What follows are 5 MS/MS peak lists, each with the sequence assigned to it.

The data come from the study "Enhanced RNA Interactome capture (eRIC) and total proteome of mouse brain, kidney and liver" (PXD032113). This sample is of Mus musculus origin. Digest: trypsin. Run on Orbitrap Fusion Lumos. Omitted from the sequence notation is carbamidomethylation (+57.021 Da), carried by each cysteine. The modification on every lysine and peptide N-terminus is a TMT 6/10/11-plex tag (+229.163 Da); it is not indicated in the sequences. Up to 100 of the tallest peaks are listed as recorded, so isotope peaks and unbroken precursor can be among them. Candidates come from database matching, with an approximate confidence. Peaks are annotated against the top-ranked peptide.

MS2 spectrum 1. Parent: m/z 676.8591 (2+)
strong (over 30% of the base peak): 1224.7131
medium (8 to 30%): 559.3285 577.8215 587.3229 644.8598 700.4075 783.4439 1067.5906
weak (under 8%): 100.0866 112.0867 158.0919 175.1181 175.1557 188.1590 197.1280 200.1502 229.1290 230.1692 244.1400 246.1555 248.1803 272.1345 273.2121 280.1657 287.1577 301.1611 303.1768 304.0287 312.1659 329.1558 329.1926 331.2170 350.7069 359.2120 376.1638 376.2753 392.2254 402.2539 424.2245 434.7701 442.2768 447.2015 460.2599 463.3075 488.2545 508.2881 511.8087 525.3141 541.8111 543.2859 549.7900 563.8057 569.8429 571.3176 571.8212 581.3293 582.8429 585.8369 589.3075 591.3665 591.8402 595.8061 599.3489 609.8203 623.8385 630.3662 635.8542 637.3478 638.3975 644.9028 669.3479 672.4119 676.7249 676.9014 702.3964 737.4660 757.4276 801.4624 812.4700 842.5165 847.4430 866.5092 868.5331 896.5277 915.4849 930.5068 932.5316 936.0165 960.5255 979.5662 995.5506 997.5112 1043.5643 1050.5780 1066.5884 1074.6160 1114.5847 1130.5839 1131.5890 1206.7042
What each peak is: 175.1181 y1 | 246.1555 y2 | 359.2120 b1 | 488.2545 b2 | 587.3229 b3 | 700.4075 b4 | 847.4430 b5 | 960.5255 b6 | 158.0919 y1-NH3 | 229.1290 y2-NH3 | 329.1926 y3-CH4SO | 376.1638 y3-NH3 | 442.2768 y4-CH4SO | 589.3075 y5-CH4SO | 702.3964 y6-CH4SO | 801.4624 y7-CH4SO | 930.5068 y8-CH4SO | 783.4439 b5-CH4SO | 896.5277 b6-CH4SO | 1043.5643 b7-CH4SO | 331.2170 a1 | 460.2599 a2 | 559.3285 a3 | 672.4119 a4 | 932.5316 a6 | 644.8598 precursor-CH4SO++ | 112.0867 imm(R-NH3) | 230.1692 cleaved tag
Shortlist: {"EEVLM[Oxidation]LM[Oxidation]AR": "confident, 99%"}
Intensity explained: 35% | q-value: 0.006 | From protein: Small ribosomal subunit protein mS39 (Ptcd3, Q14C51) | Taxon: Mus musculus

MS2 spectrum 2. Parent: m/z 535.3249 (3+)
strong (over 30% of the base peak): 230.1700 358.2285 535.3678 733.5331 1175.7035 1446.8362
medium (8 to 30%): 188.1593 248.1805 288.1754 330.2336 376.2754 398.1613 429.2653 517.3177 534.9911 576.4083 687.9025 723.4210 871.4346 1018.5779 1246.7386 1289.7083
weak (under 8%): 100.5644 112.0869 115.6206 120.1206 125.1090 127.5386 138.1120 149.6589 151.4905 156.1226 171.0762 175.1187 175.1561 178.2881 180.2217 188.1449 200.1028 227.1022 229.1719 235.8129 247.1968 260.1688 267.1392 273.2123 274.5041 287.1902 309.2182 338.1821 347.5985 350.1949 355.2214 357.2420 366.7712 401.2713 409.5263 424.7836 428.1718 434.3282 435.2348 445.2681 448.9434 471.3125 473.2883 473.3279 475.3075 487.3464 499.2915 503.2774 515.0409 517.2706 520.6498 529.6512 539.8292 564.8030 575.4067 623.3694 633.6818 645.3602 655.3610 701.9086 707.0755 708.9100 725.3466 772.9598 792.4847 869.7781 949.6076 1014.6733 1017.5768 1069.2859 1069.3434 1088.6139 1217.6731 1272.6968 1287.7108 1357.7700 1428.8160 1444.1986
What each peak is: 376.2754 y1 | 733.5331 y2 | 424.7836 y3++ | 949.6076 y4 | 475.3075 y4++ | 539.8292 y5++ | 1175.7035 y6 | 1246.7386 y7 | 358.2285 b1 | 429.2653 b2 | 655.3610 b4 | 871.4346 b6 | 330.2336 a1 | 401.2713 a2 | 529.6512 precursor-NH3+++ | 230.1700 cleaved tag
Shortlist: {"QAPETDKK": "confident, 99%"}
Intensity explained: 36% | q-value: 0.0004 | From protein: Protein LYRIC (Mtdh, Q80WJ7) | Taxon: Mus musculus

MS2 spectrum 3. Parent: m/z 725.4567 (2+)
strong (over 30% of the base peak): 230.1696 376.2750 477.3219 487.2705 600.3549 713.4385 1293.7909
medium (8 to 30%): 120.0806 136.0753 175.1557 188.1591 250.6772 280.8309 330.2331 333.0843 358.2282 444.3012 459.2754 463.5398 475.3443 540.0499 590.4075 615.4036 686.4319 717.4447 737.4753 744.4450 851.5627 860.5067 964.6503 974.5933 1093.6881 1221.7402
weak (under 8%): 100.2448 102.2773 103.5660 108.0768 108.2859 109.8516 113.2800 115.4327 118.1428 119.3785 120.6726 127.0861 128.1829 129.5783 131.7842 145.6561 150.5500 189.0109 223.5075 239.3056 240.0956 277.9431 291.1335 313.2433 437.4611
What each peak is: 376.2750 y1 | 477.3219 y2 | 590.4075 y3 | 737.4753 y4 | 358.2282 b1 | 487.2705 b2 | 600.3549 b3 | 713.4385 b4 | 860.5067 b5 | 330.2331 a1 | 459.2754 a2 | 120.0806 imm(F) | 230.1696 cleaved tag
Shortlist: {"QELIFLTK": "confident, 99%"}
Intensity explained: 55% | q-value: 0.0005 | From protein: Tax1-binding protein 1 homolog (Tax1bp1, Q3UKC1) | Taxon: Mus musculus

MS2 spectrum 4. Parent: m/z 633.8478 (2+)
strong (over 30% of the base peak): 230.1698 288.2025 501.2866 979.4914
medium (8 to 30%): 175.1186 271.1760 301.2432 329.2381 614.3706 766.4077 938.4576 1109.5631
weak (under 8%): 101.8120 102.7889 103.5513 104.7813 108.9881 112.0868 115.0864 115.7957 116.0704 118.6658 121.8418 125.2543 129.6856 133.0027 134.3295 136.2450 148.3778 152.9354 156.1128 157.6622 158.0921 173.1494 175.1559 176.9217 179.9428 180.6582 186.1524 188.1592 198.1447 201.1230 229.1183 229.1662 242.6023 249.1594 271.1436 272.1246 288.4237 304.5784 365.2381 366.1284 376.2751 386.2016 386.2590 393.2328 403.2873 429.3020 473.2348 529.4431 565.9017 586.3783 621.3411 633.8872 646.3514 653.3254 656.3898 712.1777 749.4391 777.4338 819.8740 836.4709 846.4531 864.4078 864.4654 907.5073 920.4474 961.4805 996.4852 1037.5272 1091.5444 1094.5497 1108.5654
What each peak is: 175.1186 y1 | 288.2025 y2 | 653.3254 y5 | 766.4077 y6 | 938.4576 y8 | 329.2381 b1 | 386.2590 b2 | 501.2866 b3 | 614.3706 b4 | 777.4338 b5 | 864.4654 b6 | 979.4914 b7 | 158.0921 y1-NH3 | 271.1760 y2-NH3 | 386.2016 y3-NH3 | 473.2348 y4-NH3 | 864.4078 y7-NH3 | 920.4474 y8-H2O | 846.4531 b6-H2O | 961.4805 b7-H2O | 301.2432 a1 | 586.3783 a4 | 749.4391 a5 | 836.4709 a6 | 201.1230 int(DL-CO) | 229.1183 int(DL) | 366.1284 int(YSD) | 112.0868 imm(R-NH3) | 230.1698 cleaved tag
Shortlist: {"VGDLYSDLR": "confident, 99%"}
Intensity explained: 79% | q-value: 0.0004 | From protein: Spectrin beta chain (Sptbn2, Q68FG2) | Taxon: Mus musculus

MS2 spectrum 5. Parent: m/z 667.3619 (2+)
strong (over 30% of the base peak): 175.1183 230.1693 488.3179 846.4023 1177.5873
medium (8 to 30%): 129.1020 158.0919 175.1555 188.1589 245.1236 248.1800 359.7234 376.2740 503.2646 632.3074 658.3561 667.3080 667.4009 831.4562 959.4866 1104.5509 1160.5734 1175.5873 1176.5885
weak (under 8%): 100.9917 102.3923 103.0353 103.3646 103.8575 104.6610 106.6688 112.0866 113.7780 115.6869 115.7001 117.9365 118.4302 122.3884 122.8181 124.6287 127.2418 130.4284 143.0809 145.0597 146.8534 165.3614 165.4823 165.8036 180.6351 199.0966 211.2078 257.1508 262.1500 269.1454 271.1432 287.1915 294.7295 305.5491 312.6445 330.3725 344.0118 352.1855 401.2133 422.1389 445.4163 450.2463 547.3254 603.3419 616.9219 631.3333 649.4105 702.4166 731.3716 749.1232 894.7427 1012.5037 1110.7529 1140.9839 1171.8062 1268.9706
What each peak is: 175.1183 y1 | 262.1500 y2 | 488.3179 y4 | 603.3419 y5 | 702.4166 y6 | 831.4562 y7 | 503.2646 b3 | 632.3074 b4 | 731.3716 b5 | 846.4023 b6 | 959.4866 b7 | 158.0919 y1-NH3 | 245.1236 y2-NH3 | 658.3561 precursor-H2O++ | 112.0866 imm(R-NH3) | 230.1693 cleaved tag
Shortlist: {"TGDEVDLLSR": "confident, 99%"}
Intensity explained: 45% | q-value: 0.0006 | From protein: A-kinase anchor protein 13 (Akap13, E9Q394) | Taxon: Mus musculus